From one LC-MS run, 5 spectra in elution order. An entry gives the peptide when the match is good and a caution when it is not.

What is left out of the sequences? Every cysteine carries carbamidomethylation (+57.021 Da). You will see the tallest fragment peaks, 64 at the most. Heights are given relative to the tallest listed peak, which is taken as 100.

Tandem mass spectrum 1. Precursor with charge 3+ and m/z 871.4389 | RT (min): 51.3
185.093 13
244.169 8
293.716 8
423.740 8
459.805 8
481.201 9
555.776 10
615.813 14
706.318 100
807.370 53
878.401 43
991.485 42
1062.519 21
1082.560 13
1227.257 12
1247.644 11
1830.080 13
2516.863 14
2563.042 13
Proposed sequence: AQRPSTTTTTTTTTTALATPAGCSSK (confidence 90%)
Source protein: Nucleoporin NUP188 (Nup188, Q6ZQH8) | Organism: Mus musculus | Observed mass: 2611.295 Da
Fragment ions: 185.09 PS internal, 481.20 y4, 706.32 y7, 807.37 y8, 878.40 y9, 991.49 y10, 1062.52 y11

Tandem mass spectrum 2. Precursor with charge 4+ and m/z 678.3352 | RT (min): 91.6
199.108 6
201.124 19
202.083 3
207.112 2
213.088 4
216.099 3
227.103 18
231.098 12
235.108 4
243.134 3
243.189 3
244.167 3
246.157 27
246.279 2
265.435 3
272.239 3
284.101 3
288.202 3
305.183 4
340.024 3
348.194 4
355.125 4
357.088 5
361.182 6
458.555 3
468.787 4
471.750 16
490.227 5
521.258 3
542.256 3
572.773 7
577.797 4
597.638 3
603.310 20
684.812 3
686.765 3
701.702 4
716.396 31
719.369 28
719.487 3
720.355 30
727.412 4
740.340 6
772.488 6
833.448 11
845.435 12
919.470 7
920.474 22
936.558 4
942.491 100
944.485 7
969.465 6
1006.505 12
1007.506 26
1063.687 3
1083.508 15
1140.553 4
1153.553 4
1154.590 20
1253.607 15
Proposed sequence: AVTELGRPDAENWNSQPEILEDAR (confidence 90%)
Observed mass: 2709.312 Da
Fragment ions: 199.11 PE-CO internal, 202.08 NS internal, 213.09 PD internal, 216.10 SQ internal, 227.10 PE internal, 231.10 TE internal, 243.13 EL internal, 244.17 a3, 246.16 y2, 361.18 y3, 471.75 y8++, 490.23 y4, 603.31 y5, 716.40 y6, 720.36 b13++, 727.41 b7, 845.44 y7, 942.49 y8, 1140.55 y10-NH3, 1253.61 b12
Further peaks fit a co-eluting peptide: SLFSSIGEVESAK (2+, m/z 677.35): 201.12 b2, 305.18 y3, 348.19 b3, 919.47 y9, 920.47 b9, 1006.51 y10

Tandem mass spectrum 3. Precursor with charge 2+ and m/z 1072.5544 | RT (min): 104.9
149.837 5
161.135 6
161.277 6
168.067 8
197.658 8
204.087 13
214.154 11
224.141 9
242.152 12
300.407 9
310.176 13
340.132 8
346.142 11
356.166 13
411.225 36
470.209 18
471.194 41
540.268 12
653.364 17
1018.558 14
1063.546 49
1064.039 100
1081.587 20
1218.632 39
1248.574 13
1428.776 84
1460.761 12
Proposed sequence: QLMDVEPIHSDILLETYK (confidence 90%)
Observed mass: 2143.094 Da
Fragment ions: 214.15 a2, 224.14 b2-H2O, 242.15 b2, 310.18 y2, 346.14 MDV internal, 356.17 b3-NH3, 411.23 y3, 470.21 b4-H2O, 471.19 b4-NH3, 540.27 y4, 1063.55 p-H2O++, 1064.04 p-NH3++, 1081.59 y9, 1218.63 y10, 1248.57 b11-NH3, 1428.78 y12

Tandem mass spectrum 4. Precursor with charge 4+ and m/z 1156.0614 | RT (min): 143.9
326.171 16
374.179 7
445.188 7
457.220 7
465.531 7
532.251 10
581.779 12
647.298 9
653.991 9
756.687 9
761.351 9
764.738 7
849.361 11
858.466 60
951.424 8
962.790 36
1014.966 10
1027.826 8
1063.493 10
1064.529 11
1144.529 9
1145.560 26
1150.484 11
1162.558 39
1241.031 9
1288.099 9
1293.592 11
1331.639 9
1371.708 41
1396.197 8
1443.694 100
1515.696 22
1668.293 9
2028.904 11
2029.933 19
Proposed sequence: NGDWTFQTLVMLETVPQSGEVYTCQVEHPSLTDPVTVEWK (confidence 60%); else another sequence or form (confidence 40%)
Observed mass: 4620.216 Da
Fragment ions: 849.36 b7, 858.47 y7, 962.79 y25+++, 1063.49 b9, 1144.53 b10-H2O, 1162.56 b10, 1293.59 b11, 1371.71 y12, 1443.69 y25++, 2029.93 b18-H2O

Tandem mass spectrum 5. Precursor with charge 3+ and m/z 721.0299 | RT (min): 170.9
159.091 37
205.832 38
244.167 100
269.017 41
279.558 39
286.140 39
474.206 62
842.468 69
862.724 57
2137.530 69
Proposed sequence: DAVALCELFNWLEQEVPK (confidence 60%); else another sequence or form (confidence 40%)
Observed mass: 2160.068 Da
Fragment ions: 159.09 imm W, 244.17 y2, 286.14 b3, 842.47 y7

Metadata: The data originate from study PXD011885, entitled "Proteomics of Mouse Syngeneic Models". Sample from Mus musculus. Experimental condition: strain: A20; tumor type: B cell lymphoma; extract: membrane-enriched fraction. The protein sample was treated with trypsin for digestion. Fragment spectra were generated by HCD and measured on Q Exactive.